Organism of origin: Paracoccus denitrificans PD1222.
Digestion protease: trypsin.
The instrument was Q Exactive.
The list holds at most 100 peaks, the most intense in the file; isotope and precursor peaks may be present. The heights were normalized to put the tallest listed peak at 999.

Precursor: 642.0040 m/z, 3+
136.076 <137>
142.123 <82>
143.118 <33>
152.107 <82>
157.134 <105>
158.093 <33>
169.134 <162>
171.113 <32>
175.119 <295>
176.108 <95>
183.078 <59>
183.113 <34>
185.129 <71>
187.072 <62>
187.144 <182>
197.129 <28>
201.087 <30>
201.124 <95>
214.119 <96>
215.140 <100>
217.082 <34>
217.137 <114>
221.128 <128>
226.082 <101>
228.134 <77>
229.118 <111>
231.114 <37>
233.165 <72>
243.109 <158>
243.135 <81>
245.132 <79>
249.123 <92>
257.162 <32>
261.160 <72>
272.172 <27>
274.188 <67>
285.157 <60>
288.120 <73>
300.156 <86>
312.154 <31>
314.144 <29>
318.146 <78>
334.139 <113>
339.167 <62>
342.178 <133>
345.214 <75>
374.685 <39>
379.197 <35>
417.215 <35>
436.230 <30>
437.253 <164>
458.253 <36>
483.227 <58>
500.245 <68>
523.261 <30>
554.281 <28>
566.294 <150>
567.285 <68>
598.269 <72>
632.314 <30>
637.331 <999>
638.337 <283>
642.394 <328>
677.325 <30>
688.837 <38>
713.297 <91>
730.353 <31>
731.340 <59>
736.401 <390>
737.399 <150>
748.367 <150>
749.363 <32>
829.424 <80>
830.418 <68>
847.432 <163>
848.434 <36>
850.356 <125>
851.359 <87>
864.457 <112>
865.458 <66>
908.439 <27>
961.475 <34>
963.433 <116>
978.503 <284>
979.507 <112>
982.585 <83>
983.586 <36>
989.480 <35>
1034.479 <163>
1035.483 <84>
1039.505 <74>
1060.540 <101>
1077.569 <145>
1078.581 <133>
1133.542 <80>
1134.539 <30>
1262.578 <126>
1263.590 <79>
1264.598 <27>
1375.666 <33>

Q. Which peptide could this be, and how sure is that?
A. FTSVQNAVVNQVAEYVR
Confidence: confident

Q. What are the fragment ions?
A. y1 (175.119); y2 (274.188); y3 (437.253); y4 (566.294); y5 (637.331); y6 (736.401); y7 (864.457); y8 (978.503); y9 (1077.569); b2 (249.123); b6 (677.325); b7 (748.367); b8 (847.432); b10 (1060.540); y1-NH3 (158.093); y2-NH3 (257.162); y8-NH3 (961.475); b2-H2O (231.114); b3-H2O (318.146); b4-H2O (417.215); b7-H2O (730.353); b7-NH3 (731.340); b8-H2O (829.424); a2 (221.128); internal-AV-CO (143.118); internal-AV (171.113); internal-AE-H2O (183.078); internal-AE (201.087); internal-VN (214.119); internal-VQ (228.134); internal-QN (243.109); internal-NAV (285.157); internal-VAE (300.156); internal-QNA (314.144); internal-VQN (342.178); immonium Y (136.076); y5+i (638.337); y6+i (737.399); b7+i (749.363); b8+i (848.434); y7+i (865.458); y8+i (979.507); y9+i (1078.581)
Apparently also in the isolation window: LTDAFIEVALHDEYMR, charge 3, m/z 641.65; its peaks: b2 (215.140); y4 (598.269); y5 (713.297); y6 (850.356); y7 (963.433); y8 (1034.479); y9 (1133.542); y10 (1262.578); y11 (1375.666)